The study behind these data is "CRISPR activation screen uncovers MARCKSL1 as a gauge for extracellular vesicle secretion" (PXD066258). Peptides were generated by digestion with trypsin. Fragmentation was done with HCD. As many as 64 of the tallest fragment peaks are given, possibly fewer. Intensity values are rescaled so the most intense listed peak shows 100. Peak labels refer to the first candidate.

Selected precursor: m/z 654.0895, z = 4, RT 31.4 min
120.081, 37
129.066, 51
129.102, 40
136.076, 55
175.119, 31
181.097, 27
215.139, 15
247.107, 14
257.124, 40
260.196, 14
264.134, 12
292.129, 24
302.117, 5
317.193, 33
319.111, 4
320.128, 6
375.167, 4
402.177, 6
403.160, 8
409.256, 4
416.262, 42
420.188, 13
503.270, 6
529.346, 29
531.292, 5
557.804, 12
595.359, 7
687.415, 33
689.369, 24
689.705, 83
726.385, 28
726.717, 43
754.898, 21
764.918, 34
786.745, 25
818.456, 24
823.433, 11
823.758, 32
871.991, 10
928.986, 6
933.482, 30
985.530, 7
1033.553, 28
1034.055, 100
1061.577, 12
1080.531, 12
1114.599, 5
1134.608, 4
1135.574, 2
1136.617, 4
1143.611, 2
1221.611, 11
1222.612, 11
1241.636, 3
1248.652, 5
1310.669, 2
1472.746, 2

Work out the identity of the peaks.
m/z 175.12: y1+ +R
m/z 317.19: y3+ +AA
m/z 416.26: y4+ +V
m/z 529.35: y5+ +L
m/z 687.42: y7+ +SA
m/z 818.46: y8+ +M
m/z 933.48: y9+ +D
m/z 1061.58: y10+ +K
m/z 531.29: y10++
m/z 1221.61: y11+ +C(cam)
m/z 1033.55: y18++
m/z 689.37: y18+++
m/z 129.07: b2+ +GA
m/z 257.12: b3+ +Q
m/z 420.19: b4+ +Y
m/z 402.18: b4-H2O+
m/z 403.16: b4-NH3+
m/z 264.13: internal QY-CO
m/z 292.13: internal QY
m/z 375.17: internal KDM
m/z 595.36: internal PILRD
m/z 136.08: imm. Y
m/z 1222.61: y11+ M+1

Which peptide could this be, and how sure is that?
  GAQYQPILRDHIC(cam)KDMSALVAAR - confident, 99%

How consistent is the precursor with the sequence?
The calculated m/z is 654.0902, so the error is -1.0 ppm.